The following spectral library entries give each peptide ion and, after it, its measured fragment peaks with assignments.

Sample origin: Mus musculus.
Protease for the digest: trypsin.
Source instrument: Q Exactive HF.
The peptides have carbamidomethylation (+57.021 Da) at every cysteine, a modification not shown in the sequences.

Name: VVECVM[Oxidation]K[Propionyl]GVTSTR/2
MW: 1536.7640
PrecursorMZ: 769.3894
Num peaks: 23
129.102 9
171.149 28 a2
199.145 19 b2
212.725 30
226.155 13
244.165 100
276.166 8 y2
296.160 10
328.186 6 b3
363.198 11 y3
397.206 7
464.247 20 y4
489.812 5
611.030 6
620.337 35 y6
737.385 7 precursor-CH4SO^2+
804.455 17 y7
887.495 20 y8-CH4SO
888.481 7
951.492 15 y8
1146.586 9 y10-CH4SO
1210.592 8 y10
1275.624 12
Assignment confidence: probable

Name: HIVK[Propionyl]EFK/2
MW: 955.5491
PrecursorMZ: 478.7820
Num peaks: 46
70.066 16
70.096 5
72.081 11 immonium V
83.061 5
84.045 6 immonium E-H2O
84.081 36 immonium K-NH3
85.454 5
86.097 20 immonium L/I
87.045 5
87.216 5
96.063 5
102.056 7 immonium E
106.429 5
109.410 4
110.072 100 immonium H
118.508 5
120.081 35 immonium F
126.092 24
129.102 33 y1-H2O
130.086 16 y1-NH3
136.076 8
140.108 24
140.118 5
147.113 25 y1
178.134 12
189.124 19
197.729 5
212.403 39
223.062 5
223.156 63 a2
251.150 30 b2
263.141 25
274.390 6
284.196 13 internal VK[Propionyl]
294.181 22 y2
332.201 7 b5^2+
336.192 23
355.072 6
405.214 14 y3-H2O
413.236 12 internal VK[Propionyl]E
423.219 6 y3
534.343 7 b4
607.343 13 y4
663.380 8 b5
706.409 17 y5
819.500 6 y6
Assignment confidence: probable

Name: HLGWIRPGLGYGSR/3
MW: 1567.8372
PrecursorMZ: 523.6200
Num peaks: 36
110.072 83 immonium H
113.767 2
117.977 2
118.823 2
120.081 6
136.076 4 immonium Y
138.066 3
147.176 2
158.093 3 y1-NH3
159.091 6 immonium W
175.119 8 y1
178.134 7
206.130 3
216.113 3 internal GW-CO
223.155 44 a2
235.120 3
244.109 8 internal GW
251.150 27 b2
253.167 2
290.160 4 b3-H2O
302.144 3 y3-NH3
481.763 4 y9^2+
494.251 3 b4
513.293 3 internal GWIR
517.620 4 precursor-H2O^3+
538.304 3 y10^2+
539.257 3 y5
631.346 7 y11^2+
651.355 6
659.854 100 y12^2+
707.385 3 y13-H2O^2+
716.396 49 y13^2+
726.390 3
806.412 20 y8
950.561 3
1162.624 3
Assignment confidence: confident

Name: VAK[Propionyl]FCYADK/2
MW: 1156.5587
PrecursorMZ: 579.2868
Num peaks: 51
84.045 14
84.081 68 immonium K-NH3
86.097 24
92.819 6
101.071 22
101.847 6
113.392 6
120.081 12 immonium F
120.173 7
126.092 18
129.102 29 y1-H2O
130.087 9 y1-NH3
136.076 15 immonium Y
140.107 100
143.118 40 a2
147.113 16 y1
155.083 8
157.133 14
163.150 7
171.112 20 b2
172.108 9
175.120 7
205.678 7
213.162 36
256.165 11
261.155 17
262.139 18 y2
285.155 13
304.201 19
308.106 21
332.199 9
333.176 18 y3
341.147 7
355.233 31 b3
395.139 8 internal CYA
401.228 8
403.238 8
447.234 14
492.226 9 internal K[Propionyl]FC
494.231 12 y7^2+
496.237 22 y4
518.272 11
570.809 17
656.268 31 y5
657.260 10
688.378 15
728.370 7
803.339 59 y6
959.524 12
987.455 16 y7
1058.489 10 y8
Assignment confidence: probable